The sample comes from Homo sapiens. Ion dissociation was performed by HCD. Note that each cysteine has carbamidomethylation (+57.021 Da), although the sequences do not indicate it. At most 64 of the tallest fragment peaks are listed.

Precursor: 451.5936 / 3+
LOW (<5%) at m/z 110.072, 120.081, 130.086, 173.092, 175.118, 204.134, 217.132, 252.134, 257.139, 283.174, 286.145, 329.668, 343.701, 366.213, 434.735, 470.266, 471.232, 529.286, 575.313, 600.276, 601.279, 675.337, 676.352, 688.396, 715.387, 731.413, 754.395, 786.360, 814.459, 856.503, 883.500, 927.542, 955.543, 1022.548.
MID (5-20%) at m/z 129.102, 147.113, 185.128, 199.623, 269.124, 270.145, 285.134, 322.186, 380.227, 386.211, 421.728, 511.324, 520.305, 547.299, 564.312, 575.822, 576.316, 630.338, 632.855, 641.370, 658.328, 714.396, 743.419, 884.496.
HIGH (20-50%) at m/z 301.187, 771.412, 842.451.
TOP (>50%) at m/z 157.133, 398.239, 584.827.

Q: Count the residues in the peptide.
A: Peptide length = 12 residues.

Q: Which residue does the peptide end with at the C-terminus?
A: That is lysine (K).

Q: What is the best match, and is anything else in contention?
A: ALERPFQLPPGK (0.99)

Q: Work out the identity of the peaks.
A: imm F = 120.081 | y1-H2O = 129.102 | y1-NH3 = 130.086 | y1 = 147.113 | a2 = 157.133 | b2 = 185.128 | y4++ = 199.623 | y2 = 204.134 | int(PPG) = 252.134 | y3-H2O = 283.174 | y3 = 301.187 | y4-H2O = 380.227 | y4 = 398.239 | b7++ = 421.728 | y5 = 511.324 | y9++ = 520.305 | int(RPFQ) = 529.286 | y10-H2O++ = 575.822 | y10-NH3++ = 576.316 | y10++ = 584.827 | y11-NH3++ = 632.855 | y11++ = 641.370 | b6 = 714.396 | a7 = 814.459 | b7 = 842.451 | y8 = 883.500 | a8 = 927.542 | b8 = 955.543